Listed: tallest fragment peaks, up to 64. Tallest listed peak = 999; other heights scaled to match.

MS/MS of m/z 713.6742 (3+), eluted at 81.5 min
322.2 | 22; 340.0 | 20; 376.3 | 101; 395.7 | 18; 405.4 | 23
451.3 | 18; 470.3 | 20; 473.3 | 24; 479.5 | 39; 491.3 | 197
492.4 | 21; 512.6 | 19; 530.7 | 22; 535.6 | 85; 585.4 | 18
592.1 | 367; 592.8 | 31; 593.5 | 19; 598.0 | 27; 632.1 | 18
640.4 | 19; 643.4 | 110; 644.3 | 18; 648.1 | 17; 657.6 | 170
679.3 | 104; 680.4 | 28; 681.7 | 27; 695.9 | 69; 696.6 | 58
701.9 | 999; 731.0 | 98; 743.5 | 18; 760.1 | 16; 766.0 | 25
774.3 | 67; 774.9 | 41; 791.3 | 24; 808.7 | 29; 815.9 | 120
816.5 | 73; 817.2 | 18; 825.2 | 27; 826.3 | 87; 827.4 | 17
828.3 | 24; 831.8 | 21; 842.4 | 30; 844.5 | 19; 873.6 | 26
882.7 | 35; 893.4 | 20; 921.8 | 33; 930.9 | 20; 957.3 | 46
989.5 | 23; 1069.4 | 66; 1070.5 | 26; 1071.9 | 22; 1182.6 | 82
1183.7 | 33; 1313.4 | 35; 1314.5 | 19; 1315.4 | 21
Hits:
#1 TC(+57.02)GFDFGGNIIMFSTDK(+229.16) (prob. 0.99)
Elemental formula: C92[13C]4H144N21[15N]O29S2 | Share of listed intensity explained: 35% | Measured neutral mass: 2138.001 Da
Marked peaks: y(1) = 376.3, y(2) = 491.3, y(4) = 679.3, y(5) = 826.3, y(6) = 957.3, b(8) = 842.4, b(10) = 1069.4, b(11) = 1182.6, b(12) = 1313.4, b(12)++ = 657.6, b(13)++ = 731.0, b(14)++ = 774.3, y(2)-H2O = 473.3, b(15)-H2O++ = 815.9, b(10)++ or y(7)++ = 535.6, y(2) M+1 = 492.4, y(4) M+1 = 680.4, y(5) M+1 = 827.4, b(12) M+1 = 1314.5

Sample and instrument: The study covers Homo sapiens and Mus musculus. Recorded for this sample: material: sorted blood reticulocytes; method: TMT multiplexed, SPS-MS3 with FAIMS; fraction: BPRP fraction 08. Cleavage enzyme: trypsin. Which fragmentation method? CID. The fragment scans are low resolution (about ±0.5 m/z).